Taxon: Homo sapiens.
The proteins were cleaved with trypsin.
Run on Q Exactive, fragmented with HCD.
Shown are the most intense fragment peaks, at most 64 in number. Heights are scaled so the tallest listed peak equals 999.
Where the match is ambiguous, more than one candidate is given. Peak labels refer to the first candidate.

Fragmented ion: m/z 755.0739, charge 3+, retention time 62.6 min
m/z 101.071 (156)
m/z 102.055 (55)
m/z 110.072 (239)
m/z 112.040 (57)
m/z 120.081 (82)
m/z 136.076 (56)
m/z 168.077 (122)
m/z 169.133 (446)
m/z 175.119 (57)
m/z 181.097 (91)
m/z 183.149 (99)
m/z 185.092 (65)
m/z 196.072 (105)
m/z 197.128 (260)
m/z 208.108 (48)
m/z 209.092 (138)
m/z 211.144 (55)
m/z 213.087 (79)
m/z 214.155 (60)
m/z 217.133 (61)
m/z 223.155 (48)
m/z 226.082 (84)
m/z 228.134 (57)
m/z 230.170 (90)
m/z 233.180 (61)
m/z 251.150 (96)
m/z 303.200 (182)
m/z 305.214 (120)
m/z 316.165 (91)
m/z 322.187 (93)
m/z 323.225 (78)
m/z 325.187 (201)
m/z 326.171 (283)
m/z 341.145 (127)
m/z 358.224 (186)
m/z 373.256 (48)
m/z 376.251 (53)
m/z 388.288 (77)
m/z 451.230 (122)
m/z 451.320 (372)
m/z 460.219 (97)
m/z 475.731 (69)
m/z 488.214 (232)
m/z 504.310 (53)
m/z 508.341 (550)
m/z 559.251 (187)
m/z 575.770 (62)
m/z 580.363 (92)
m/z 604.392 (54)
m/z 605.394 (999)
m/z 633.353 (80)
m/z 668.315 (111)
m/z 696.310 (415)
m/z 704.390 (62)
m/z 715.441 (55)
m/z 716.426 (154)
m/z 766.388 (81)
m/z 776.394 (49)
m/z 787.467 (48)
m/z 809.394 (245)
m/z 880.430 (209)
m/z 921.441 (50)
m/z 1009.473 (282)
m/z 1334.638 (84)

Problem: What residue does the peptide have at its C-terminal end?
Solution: Lysine (K)

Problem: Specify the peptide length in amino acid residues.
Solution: It contains 18 residues.

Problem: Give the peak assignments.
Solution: 605.394 = y3; 508.341 = y2; 169.133 = internal-PV-CO; 696.310 = b6; 451.320 = y1; 326.171 = internal-PLD; 1009.473 = b9; 197.128 = internal-PV; 809.394 = b7; 110.072 = immonium H; 488.214 = b4; 880.430 = b8; 325.187 = internal-PVQ; 559.251 = b5; 303.200 = y3++; 101.071 = immonium Q; 716.426 = y4-NH3; 341.145 = b3; 451.230 = internal-HLAE; 305.214 = whole tag; 668.315 = a6; 183.149 = internal-PL-CO; 460.219 = a4; 251.150 = internal-HL; 322.187 = internal-AHL; 316.165 = internal-PFA; 226.082 = b2-H2O; 1334.638 = b12; 120.081 = immonium F; 213.087 = internal-DP; 185.092 = internal-DP-CO; 228.134 = internal-VQ; 211.144 = internal-PL; 715.441 = y4-H2O; 102.055 = a1; 223.155 = internal-HL-CO

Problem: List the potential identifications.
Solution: (+42.01)-SNPFAHLAEPLDPVQPGK(+304.21) - secure

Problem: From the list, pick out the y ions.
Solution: y1, y2 and y3.

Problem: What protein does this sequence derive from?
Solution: Cytoplasmic aconitate hydratase (ACO1, P21399), residues 2 to 19.

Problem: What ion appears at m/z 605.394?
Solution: m/z 605.394: y3, the last 3 residues (PGK), charge 1+.

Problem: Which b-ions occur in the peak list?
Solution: b3, b4, b5, b6, b7, b8, b9 and b12.